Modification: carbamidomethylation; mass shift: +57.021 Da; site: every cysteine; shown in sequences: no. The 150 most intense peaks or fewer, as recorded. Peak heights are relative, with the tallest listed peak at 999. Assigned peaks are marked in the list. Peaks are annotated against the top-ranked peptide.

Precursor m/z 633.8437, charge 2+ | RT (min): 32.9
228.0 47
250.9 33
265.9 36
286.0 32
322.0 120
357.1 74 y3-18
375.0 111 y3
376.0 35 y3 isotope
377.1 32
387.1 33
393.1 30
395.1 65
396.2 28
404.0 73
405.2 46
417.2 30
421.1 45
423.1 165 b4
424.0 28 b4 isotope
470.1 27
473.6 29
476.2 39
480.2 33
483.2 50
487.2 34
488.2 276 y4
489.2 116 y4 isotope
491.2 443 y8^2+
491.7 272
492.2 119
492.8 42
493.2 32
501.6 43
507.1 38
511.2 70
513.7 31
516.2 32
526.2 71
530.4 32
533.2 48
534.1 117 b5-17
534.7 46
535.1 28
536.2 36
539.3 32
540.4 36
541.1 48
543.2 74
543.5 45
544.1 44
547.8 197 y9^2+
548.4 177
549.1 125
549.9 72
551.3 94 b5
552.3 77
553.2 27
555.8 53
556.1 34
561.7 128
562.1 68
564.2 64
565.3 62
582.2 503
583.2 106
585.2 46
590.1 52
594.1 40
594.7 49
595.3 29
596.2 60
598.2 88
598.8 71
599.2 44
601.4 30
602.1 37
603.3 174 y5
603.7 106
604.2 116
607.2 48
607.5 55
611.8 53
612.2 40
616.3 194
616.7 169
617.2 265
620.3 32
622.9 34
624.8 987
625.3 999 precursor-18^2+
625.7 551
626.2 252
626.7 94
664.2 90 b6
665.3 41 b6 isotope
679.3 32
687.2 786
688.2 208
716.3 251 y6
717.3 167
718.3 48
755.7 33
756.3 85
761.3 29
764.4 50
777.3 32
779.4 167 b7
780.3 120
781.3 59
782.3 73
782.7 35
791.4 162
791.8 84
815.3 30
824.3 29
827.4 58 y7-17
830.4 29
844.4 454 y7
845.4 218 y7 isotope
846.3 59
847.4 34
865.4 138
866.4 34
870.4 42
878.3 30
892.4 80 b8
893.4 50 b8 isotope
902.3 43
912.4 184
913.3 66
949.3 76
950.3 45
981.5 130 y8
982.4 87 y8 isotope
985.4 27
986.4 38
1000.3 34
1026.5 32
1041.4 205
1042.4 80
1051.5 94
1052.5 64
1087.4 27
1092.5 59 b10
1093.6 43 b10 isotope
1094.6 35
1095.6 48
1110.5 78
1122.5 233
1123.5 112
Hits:
* ATLHQLDIAER: secure
Modified residues: none
Elemental formula: C54H91N17O18
Calculated monoisotopic mass: 1265.6728 Da
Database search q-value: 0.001
Observed mass: 1265.673 Da
Order not fixed by the main ion series: A1-T2, A9-E10

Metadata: This one is from Rhizobium cf. leguminosarum. Recorded for this sample: material: whole cell lysate; treatment: sulfoquinovose. Digest: trypsin. Setup: LTQ Orbitrap Elite, CID. Fragment tolerance: 0.5 m/z.